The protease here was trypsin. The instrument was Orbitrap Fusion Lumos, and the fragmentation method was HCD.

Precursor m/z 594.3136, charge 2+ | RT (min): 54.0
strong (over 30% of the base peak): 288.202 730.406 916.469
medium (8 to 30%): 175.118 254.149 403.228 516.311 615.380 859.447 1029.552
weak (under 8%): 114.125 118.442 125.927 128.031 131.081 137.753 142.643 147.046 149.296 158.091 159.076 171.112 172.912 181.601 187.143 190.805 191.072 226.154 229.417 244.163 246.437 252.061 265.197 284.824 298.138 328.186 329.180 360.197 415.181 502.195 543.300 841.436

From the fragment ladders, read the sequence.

The precursor is at m/z 594.3136, its charge is 2+, and its neutral mass is 1186.613 Da.

y-ion ladder, read starting at the C-terminus, from H2O plus a proton (19.018):
y1 175.118: +156.100 = R
y2 288.202: +113.084 = L/I
y3 403.228: +115.026 = D
y4 516.311: +113.083 = L/I
y5 615.380: +99.069 = V
y6 730.406: +115.026 = D
y7 859.447: +129.041 = maybe E
y8 916.469: +57.022 = G
y9 1029.552: +113.083 = L/I
Delta (MH+ - last y): 158.07 = maybe A + S, or G + T; order not shown

b ions read from the N-terminal end; the starting point is a proton (1.007):
b2 159.076: +158.069 = maybe A + S, or G + T; order not shown
b4 329.180: +170.104 = maybe A + V, or G + L/I; order not shown

The steps fix [158.069]LG[129.041]DVLDLR, where a mass stands for residues that they leave open. Leu and Ile weigh the same, so both are written L.

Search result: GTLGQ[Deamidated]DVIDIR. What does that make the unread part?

The gap of 158.069 is GT, calculated 158.069.
The gap of 129.041 is Q[Deamidated], calculated 129.043.
The whole peptide comes to 1186.619 Da, against 1186.613 measured.

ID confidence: 99%
Fragment matches: {"y1": 175.12, "y2": 288.20, "y3": 403.23, "y4": 516.31, "y5": 615.38, "y6": 730.41, "y7": 859.45, "y8": 916.47, "y9": 1029.55, "b2": 159.08, "b4": 329.18, "y1-NH3": 158.09, "y7-H2O": 841.44, "b3-H2O": 254.15, "a2": 131.08, "a3": 244.16, "internal-LG": 171.11, "internal-DVI": 328.19, "internal-LGQ[Deamidated]D": 415.18}